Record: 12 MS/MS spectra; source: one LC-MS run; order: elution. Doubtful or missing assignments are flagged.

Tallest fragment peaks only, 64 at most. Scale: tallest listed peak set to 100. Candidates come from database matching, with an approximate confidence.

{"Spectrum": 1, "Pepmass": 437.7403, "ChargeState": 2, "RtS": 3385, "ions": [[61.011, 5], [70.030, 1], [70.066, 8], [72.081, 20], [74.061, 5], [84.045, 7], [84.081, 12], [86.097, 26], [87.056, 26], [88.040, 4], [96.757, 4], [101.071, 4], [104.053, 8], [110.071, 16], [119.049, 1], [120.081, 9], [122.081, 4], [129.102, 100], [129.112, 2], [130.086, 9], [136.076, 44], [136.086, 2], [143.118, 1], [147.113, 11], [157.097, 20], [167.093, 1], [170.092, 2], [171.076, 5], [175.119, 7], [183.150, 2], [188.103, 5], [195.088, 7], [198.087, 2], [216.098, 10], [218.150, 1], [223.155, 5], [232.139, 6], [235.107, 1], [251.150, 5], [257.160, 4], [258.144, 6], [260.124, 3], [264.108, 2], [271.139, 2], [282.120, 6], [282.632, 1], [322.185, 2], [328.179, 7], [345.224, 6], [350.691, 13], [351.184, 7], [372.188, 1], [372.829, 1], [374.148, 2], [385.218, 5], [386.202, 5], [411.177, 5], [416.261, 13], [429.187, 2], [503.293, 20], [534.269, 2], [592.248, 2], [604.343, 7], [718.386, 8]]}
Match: GVNTSALGR (confident)
Interpreted peaks:
129.102 a2
86.097 imm. L/I
87.056 imm. N
72.081 imm. V
503.293 y5
157.097 b2
350.691 y7-H2O²⁺
416.261 y4
216.098 internal NT
718.386 y7
604.343 y6
351.184 y7-NH3²⁺
175.119 y1
232.139 y2
345.224 y3
74.061 imm. T
188.103 internal NT-CO
260.124 internal TSA
129.112 imm. R
198.087 internal NT-H2O
271.139 b3
372.188 b4

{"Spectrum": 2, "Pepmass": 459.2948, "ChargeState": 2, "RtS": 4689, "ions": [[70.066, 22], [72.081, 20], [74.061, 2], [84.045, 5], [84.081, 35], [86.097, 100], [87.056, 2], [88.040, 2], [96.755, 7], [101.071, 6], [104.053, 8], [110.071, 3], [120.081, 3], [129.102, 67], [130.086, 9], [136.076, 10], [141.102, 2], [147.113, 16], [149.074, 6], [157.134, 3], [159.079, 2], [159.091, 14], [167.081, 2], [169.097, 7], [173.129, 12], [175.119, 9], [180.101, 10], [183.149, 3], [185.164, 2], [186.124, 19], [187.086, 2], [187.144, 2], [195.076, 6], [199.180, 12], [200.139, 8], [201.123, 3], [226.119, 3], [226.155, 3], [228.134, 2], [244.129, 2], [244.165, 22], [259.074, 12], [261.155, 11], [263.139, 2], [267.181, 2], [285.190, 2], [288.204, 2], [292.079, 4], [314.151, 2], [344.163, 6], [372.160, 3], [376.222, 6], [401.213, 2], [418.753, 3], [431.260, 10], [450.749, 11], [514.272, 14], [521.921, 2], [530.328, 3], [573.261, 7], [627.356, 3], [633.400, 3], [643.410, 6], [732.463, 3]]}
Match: GKVYLLPK (likely)
Interpreted peaks:
86.097 imm. L/I
129.102 y1-H2O
84.081 imm. K-NH3
244.165 y2
70.066 imm. P
72.081 imm. V
186.124 b2
147.113 y1
136.076 imm. Y
130.086 y1-NH3
169.097 b2-NH3
376.222 internal VYL
732.463 y6
633.400 y5
226.155 y2-H2O
267.181 b3-H2O
285.190 b3

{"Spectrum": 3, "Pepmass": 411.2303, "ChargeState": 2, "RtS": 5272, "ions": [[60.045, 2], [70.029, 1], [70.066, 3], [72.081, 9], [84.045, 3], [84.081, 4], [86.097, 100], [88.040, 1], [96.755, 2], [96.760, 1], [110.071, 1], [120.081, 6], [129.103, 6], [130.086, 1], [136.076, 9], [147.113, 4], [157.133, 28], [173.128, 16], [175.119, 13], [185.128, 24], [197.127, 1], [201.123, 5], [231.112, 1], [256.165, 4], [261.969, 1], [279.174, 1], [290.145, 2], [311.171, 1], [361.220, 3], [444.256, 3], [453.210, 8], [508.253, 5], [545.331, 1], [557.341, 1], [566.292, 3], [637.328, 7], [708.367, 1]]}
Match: LAALYDR (confident)
Interpreted peaks:
86.097 imm. L/I
157.133 a2
185.128 b2
175.119 y1
136.076 imm. Y
453.210 y3
637.328 y5
256.165 b3
566.292 y4
290.145 y2
88.040 imm. D
708.367 y6

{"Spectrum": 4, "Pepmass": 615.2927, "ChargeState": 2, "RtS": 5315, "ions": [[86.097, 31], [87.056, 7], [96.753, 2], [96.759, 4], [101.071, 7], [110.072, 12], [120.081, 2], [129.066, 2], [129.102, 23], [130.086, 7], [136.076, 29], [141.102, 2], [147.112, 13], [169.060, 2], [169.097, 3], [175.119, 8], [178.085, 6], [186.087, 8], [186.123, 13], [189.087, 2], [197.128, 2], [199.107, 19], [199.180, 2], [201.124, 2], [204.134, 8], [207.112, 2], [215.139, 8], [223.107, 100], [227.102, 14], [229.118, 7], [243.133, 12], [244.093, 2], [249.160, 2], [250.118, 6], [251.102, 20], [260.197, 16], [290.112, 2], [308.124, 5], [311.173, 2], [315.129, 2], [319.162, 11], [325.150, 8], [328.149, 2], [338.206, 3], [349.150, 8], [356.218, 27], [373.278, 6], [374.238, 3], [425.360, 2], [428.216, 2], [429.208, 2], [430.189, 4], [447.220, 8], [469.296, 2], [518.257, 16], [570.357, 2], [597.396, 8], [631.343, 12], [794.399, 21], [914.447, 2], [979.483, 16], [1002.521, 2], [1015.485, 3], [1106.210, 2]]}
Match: SYGQYLAQDGK (confident)
Interpreted peaks:
223.107 a2
86.097 imm. L/I
136.076 imm. Y
129.102 y1-H2O
794.399 y7
251.102 b2
979.483 y9
518.257 y5
147.112 y1
186.123 y2-H2O
631.343 y6
319.162 y3
204.134 y2
447.220 y4
186.087 internal GQ
349.150 internal YGQ
130.086 y1-NH3
101.071 imm. Q
308.124 b3
430.189 y4-NH3
429.208 y4-H2O
428.216 internal LAQD
244.093 internal QD
315.129 internal AQD
290.112 b3-H2O

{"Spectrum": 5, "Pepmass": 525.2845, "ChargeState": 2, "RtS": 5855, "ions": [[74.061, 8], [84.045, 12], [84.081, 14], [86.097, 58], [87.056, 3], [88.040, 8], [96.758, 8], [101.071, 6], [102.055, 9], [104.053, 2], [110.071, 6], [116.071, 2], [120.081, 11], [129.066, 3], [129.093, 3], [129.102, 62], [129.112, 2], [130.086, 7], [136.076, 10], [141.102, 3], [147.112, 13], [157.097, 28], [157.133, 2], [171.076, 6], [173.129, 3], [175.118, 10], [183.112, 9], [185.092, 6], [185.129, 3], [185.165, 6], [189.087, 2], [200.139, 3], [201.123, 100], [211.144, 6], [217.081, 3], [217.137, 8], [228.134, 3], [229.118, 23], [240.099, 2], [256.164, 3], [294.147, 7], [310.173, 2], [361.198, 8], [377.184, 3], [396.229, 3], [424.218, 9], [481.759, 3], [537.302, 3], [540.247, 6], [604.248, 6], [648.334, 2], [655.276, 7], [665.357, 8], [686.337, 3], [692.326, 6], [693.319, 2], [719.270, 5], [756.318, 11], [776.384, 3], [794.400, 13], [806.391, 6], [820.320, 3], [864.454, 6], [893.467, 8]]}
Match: GVVEQINYK (confident)
Interpreted peaks:
129.102 a2
86.097 imm. L/I
157.097 b2
84.081 imm. K-NH3
147.112 y1
794.400 y6
84.045 imm. E-H2O
136.076 imm. Y
424.218 y3
102.055 imm. E
893.467 y7
665.357 y5
130.086 y1-NH3
101.071 imm. Q
256.164 b3
776.384 y6-H2O
537.302 y4
87.056 imm. N
648.334 y5-NH3
310.173 y2

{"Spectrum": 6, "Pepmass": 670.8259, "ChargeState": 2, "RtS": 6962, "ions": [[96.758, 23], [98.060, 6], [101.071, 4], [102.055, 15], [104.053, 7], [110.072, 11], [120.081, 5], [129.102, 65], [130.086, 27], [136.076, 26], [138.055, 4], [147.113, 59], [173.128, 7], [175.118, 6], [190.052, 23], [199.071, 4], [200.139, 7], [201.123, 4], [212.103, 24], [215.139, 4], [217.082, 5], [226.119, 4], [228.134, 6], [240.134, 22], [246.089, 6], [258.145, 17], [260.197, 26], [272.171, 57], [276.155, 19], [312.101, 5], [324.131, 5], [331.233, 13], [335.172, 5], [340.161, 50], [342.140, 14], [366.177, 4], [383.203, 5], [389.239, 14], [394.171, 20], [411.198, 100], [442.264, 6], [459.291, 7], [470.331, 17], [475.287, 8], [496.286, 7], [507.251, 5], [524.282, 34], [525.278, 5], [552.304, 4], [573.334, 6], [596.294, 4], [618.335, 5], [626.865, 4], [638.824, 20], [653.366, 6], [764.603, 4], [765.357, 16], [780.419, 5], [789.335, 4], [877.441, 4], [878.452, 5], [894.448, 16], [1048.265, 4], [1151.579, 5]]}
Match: [+42.0106]-M[+15.9949]EKNDLYLEK (confident)
Interpreted peaks:
129.102 y1-H2O
147.113 y1
130.086 y1-NH3
136.076 imm. Y
190.052 b1
638.824 precursor-CH4SO²⁺
276.155 y2
258.145 y2-H2O
894.448 y7
102.055 imm. E
389.239 y3
104.053 imm. M
780.419 y6
1151.579 y9
877.441 y7-NH3
552.304 y4
789.335 b6

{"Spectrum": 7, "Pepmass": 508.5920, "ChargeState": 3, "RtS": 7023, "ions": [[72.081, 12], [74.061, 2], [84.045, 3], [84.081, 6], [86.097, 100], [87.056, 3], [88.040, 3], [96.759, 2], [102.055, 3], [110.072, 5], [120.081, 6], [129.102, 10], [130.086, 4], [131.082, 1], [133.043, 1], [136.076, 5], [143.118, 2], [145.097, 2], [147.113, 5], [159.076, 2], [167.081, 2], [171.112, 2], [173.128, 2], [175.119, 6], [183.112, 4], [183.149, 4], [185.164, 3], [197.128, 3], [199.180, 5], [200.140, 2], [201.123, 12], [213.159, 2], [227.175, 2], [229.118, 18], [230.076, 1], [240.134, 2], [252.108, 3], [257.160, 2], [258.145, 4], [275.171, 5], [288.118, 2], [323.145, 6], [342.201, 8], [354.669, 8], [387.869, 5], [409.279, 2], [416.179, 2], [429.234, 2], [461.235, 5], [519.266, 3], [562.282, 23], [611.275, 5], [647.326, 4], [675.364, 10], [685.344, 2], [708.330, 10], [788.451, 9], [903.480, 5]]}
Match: NHAPVPSLPGESYR (probable)
Interpreted peaks:
86.097 imm. L/I
72.081 imm. V
201.123 internal SL
708.330 y6
354.669 y6²⁺
323.145 b3
175.119 y1
611.275 y5
136.076 imm. Y
110.072 imm. H
183.112 internal SL-H2O
87.056 a1
519.266 b5
84.045 imm. E-H2O
102.055 imm. E
197.128 internal PV
252.108 b2
173.128 internal SL-CO
685.344 b7-H2O
Apparently also in the isolation window: IDLITGEQK, charge 2, m/z 508.78; its peaks: y1 147.113, b2 229.118, y2 275.171, b3 342.201, y4 461.235, y5 562.282, y6 675.364, y7 788.451, y8 903.480

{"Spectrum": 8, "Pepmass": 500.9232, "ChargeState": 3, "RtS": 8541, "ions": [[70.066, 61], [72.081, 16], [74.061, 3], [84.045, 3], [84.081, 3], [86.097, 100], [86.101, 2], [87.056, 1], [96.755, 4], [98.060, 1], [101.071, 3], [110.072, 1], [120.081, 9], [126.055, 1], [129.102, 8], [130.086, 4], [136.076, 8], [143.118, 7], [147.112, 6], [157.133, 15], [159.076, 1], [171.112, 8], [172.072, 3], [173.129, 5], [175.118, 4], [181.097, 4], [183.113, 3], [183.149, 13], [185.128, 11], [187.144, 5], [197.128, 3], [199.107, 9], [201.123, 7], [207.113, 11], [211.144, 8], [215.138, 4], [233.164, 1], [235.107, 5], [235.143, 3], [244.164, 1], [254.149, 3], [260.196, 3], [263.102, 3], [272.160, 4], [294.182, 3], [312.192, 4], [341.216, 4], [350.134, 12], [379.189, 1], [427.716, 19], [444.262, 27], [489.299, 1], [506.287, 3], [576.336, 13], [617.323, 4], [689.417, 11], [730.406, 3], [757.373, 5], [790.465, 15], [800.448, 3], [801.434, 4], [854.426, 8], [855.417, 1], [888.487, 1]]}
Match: IASFDLPPNHAYR (probable)
Interpreted peaks:
86.097 imm. L/I
70.066 imm. P
427.716 y7²⁺
157.133 a2
350.134 internal SFD
185.128 b2
207.113 internal SF-CO
120.081 imm. F
854.426 y7
136.076 imm. Y
757.373 y6
235.107 internal SF
175.118 y1
272.160 b3
254.149 b3-H2O
263.102 internal FD
87.056 imm. N
110.072 imm. H
159.076 internal AS
379.189 y6²⁺
244.164 a3
Apparently also in the isolation window: LPTISTQLK, charge 2, m/z 500.81; its peaks: y1 147.112, b2 211.144, y2 260.196, b3 312.192, y4 489.299, y5 576.336, y6 689.417, y7 790.465

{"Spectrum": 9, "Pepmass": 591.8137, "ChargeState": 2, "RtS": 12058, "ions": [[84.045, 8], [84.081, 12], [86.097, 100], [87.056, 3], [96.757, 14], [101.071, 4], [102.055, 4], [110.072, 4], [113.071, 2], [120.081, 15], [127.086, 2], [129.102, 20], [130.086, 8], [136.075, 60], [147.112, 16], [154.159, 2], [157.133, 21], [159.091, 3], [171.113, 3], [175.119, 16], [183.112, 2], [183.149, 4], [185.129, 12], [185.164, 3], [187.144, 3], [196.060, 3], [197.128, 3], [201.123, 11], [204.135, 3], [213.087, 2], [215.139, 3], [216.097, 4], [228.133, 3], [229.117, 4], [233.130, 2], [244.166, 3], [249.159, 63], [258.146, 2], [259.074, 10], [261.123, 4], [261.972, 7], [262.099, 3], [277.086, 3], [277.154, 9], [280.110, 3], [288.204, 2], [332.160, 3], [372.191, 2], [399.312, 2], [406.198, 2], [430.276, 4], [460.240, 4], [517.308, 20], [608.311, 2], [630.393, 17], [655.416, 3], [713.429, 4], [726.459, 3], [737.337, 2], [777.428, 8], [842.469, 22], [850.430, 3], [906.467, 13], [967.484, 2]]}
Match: YIEM[+15.9949]ISAAIR (confident)
Interpreted peaks:
86.097 imm. L/I
249.159 a2
136.075 imm. Y
842.469 y8-CH4SO
157.133 internal AI-CO
517.308 y5
630.393 y6
175.119 y1
906.467 y8
185.129 internal AI
201.123 internal IS
259.074 internal EM[+15.9949]-H2O
277.154 b2
84.045 imm. E-H2O
777.428 y7
430.276 y4
713.429 y7-CH4SO
102.055 imm. E
277.086 internal EM[+15.9949]
406.198 b3
288.204 y2
183.112 internal IS-H2O

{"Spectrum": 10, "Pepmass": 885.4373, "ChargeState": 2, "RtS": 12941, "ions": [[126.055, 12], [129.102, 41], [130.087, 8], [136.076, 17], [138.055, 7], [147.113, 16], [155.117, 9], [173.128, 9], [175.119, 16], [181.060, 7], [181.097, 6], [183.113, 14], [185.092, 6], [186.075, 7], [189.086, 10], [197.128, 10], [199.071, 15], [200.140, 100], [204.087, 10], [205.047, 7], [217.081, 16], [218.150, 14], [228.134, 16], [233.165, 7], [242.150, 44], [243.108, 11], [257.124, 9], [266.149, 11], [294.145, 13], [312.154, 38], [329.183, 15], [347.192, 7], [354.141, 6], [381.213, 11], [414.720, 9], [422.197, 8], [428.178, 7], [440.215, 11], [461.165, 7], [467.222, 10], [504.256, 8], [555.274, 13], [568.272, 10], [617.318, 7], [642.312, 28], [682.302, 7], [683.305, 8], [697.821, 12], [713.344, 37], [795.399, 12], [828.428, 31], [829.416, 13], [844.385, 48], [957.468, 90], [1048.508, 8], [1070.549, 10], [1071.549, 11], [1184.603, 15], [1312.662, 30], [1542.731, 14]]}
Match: ESLQQNILMASSSYAK (confident)
Interpreted peaks:
200.140 y2-H2O
957.468 y9
844.385 y8
242.150 internal LQ
129.102 y1-H2O
312.154 b3-H2O
713.344 y7
1312.662 y12
642.312 y6
136.076 imm. Y
147.113 y1
228.134 internal NI
217.081 b2
1184.603 y11
199.071 b2-H2O
329.183 internal SLQ
218.150 y2
555.274 y5
795.399 b7-H2O
1071.549 y10 iso1
381.213 y3
243.108 internal QN
440.215 b4-H2O
568.272 b5-H2O
189.086 a2
1070.549 y10
257.124 internal QQ
683.305 b6-NH3
130.087 y1-NH3

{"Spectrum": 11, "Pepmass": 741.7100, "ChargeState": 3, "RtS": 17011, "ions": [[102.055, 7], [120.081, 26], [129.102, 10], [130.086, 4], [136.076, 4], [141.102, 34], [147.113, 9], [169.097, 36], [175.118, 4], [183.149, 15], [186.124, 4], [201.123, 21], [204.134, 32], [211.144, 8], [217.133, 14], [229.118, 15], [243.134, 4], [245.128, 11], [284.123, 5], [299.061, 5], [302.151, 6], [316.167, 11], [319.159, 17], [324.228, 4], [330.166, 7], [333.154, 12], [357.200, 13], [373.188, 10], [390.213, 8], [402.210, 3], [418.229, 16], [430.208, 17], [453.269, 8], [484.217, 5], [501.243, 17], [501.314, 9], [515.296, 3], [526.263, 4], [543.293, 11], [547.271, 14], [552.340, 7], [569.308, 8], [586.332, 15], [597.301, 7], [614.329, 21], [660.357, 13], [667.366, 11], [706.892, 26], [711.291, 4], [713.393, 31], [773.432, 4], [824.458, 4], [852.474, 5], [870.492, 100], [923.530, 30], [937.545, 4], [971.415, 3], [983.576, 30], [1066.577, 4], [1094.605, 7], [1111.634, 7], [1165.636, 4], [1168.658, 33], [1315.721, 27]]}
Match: DLTPGESQETLEPLPDVNIR (probable)
Interpreted peaks:
713.393 y6
923.530 y8
201.123 a2
229.118 b2
357.200 y6²⁺
501.314 y4
330.166 b3
102.055 imm. E
175.118 y1
Apparently also in the isolation window: APFGQLPILEVDGK, charge 2, m/z 742.41; its peaks: y1 147.113, b2 169.097, y2 204.134, b3 316.167, y3 319.159, b4 373.188, y4 418.229, b5 501.243, y5 547.271, b6 614.329, y6 660.357, y8 870.492, b9 937.545, y9 983.576, y10 1111.634, y11 1168.658, y12 1315.721

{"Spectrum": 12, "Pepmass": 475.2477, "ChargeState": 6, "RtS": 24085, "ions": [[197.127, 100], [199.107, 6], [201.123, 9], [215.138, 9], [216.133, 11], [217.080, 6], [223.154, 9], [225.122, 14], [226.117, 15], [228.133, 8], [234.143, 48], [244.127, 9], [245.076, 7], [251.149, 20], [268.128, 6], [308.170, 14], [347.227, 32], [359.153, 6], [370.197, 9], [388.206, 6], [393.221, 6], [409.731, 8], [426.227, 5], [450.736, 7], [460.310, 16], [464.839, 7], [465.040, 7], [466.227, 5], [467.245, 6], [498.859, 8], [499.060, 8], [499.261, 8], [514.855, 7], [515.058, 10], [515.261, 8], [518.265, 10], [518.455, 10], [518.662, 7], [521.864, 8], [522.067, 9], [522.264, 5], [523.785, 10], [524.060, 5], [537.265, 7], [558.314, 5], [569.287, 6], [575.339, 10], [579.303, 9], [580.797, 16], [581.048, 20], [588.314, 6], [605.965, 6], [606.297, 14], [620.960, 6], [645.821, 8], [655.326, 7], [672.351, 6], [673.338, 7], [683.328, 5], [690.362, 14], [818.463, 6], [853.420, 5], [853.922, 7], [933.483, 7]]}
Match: ELNGIHLHVQATDKDELDKDDILSK (probable)
Interpreted peaks:
234.143 y2
347.227 y3
460.310 y4
690.362 y6
225.122 b2-H2O
308.170 internal GIH
216.133 y2-H2O
523.785 y9²⁺
575.339 y5
215.138 a2
579.303 y10-H2O²⁺
409.731 y7²⁺
645.821 y11²⁺
933.483 y8
673.338 y6-NH3
853.922 y15²⁺ iso1
569.287 y15³⁺
359.153 internal DKD
672.351 y6-H2O
588.314 y10²⁺
467.245 y8²⁺
818.463 y7
388.206 internal HLH
853.420 y15²⁺
558.314 y5-NH3

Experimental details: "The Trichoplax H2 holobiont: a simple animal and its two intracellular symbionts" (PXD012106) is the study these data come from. Species sampled: Trichoplax sp. H2. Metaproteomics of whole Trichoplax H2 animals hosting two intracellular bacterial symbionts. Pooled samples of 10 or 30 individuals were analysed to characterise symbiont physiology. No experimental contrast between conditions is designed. Conditions of this sample: material: whole animals. The protein sample was treated with trypsin for digestion. Acquired on Q Exactive with HCD.